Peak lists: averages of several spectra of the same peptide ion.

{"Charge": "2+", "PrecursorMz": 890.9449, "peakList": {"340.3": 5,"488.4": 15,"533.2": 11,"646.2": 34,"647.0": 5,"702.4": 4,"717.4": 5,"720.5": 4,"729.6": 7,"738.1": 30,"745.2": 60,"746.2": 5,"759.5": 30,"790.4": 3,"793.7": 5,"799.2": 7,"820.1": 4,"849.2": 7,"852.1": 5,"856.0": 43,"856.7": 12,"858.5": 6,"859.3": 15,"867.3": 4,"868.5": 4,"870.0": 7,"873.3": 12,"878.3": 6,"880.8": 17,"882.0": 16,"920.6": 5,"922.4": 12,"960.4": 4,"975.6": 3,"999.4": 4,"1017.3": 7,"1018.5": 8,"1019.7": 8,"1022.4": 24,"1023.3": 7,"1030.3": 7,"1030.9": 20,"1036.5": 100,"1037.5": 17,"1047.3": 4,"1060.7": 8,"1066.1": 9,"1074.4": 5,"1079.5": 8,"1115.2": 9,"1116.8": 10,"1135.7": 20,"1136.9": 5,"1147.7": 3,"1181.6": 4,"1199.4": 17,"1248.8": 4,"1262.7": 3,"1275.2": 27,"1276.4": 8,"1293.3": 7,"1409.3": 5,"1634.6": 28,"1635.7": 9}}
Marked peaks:
y4	488.4
y6 +TL	702.4
y7 +G	759.5
y8 +Y	922.4
y9 +N	1036.5
y10 +V	1135.7
y11 +L	1248.8
y13²⁺ +PE	738.1
b4	533.2
b5 +L	646.2
b6 +V	745.2
b7 +N	859.3
b8 +Y	1022.4
b9 +G	1079.5
b14	1634.6
y9-H2O	1018.5
a6	717.4
b6 isotope	746.2
b8 isotope	1023.3
y9 isotope	1037.5
b14 isotope	1635.7
Putative IDs:
1) C[Pyro-carbamidomethyl]YPELVNYGTLDLLK (prob. 0.99)
Modifications: cyclised carbamidomethylation on C1
Calculated mass: 1779.8753 Da
Matched intensity: 55%
Taxon: Schizosaccharomyces pombe

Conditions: Organism of origin: Schizosaccharomyces pombe. Fragmentation by CID. Expect fragment mass errors of up to 0.5 m/z.